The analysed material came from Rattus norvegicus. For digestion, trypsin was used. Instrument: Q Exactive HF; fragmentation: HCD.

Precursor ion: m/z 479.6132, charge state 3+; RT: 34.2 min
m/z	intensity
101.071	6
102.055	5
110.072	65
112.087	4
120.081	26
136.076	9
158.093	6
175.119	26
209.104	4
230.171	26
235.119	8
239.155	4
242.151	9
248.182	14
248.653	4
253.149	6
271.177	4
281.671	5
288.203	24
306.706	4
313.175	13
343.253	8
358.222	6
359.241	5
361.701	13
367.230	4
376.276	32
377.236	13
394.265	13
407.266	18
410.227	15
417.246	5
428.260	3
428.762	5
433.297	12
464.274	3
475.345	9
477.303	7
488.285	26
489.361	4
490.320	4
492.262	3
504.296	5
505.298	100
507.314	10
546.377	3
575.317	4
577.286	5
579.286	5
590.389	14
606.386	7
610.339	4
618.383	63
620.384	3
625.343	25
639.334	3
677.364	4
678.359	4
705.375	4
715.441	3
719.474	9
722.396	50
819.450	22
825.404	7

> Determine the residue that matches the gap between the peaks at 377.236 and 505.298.
The difference is 128.062, which corresponds to glutamine (Q), residue mass 128.059.

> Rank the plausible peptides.
(+229.16)-FQIPPHAELR
Estimated confidence: 0.99

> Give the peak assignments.
101.071 (Imm-Q) | 102.055 (Imm-E) | 110.072 (Imm-H) | 112.087 (Imm-R-NH3) | 120.081 (Imm-F) | 158.093 (y1-NH3) | 175.119 (y1) | 209.104 (int. HA) | 230.171 (whole tag) | 235.119 (int. PH) | 242.151 (int. QI) | 271.177 (y2-NH3) | 288.203 (y2) | 313.175 (y5²⁺) | 361.701 (y6²⁺) | 377.236 (b1) | 410.227 (y7²⁺) | 417.246 (y3) | 477.303 (a2) | 488.285 (y4) | 505.298 (b2) | 575.317 (b8²⁺) | 590.389 (a3) | 618.383 (b3) | 625.343 (y5) | 705.375 (y6-NH3) | 715.441 (b4) | 722.396 (y6) | 819.450 (y7)

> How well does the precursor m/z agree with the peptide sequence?
theoretical_mz=479.6119; error=+2.7 ppm.

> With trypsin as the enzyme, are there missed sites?
Zero.

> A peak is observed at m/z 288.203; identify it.
m/z 288.203 is assigned as y2, that is, the last 2 residues (LR), charge 1+.

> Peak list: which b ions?
b1, b2, b3, b4 and b8.